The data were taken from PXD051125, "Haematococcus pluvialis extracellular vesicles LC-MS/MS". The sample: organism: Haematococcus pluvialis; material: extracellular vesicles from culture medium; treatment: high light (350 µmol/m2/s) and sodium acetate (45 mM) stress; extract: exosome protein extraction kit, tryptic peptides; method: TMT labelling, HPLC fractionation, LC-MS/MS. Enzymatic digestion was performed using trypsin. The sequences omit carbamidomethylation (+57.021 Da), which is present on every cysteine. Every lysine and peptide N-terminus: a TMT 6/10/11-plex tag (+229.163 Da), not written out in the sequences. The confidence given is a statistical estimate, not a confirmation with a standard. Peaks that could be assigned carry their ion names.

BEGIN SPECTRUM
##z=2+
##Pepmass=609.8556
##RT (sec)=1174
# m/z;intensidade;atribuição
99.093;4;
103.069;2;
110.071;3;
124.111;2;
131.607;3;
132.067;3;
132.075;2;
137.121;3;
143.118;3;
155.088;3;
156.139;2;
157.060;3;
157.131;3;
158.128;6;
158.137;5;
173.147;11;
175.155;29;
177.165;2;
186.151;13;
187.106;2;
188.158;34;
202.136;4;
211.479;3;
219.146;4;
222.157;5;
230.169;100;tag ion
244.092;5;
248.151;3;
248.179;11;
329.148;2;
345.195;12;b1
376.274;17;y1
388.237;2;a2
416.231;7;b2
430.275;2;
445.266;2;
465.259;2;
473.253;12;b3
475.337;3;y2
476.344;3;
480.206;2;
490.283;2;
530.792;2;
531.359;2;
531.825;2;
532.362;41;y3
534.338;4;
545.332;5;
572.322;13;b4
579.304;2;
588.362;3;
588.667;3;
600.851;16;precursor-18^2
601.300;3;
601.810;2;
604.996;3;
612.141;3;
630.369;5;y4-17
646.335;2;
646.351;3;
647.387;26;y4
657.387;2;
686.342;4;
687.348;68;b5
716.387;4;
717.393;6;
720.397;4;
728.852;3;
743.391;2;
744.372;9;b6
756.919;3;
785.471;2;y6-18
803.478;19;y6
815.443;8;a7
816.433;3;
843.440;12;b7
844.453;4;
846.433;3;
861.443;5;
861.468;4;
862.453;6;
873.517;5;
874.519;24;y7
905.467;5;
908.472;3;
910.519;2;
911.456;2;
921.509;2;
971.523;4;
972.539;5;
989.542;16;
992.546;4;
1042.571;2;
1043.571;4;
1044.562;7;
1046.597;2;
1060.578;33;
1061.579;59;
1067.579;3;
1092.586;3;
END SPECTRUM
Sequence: DAGVDGVK
P(correct): 99%
Modified residues: only the fixed ones
Precursor error: -4.5 ppm
Share of listed intensity explained: 47%
Backbone bonds with an ion: 7 of 7
Source protein: Uncharacterized protein (HaLaN_08226, A0A699YRP2)
Measured neutral mass: 1217.697 Da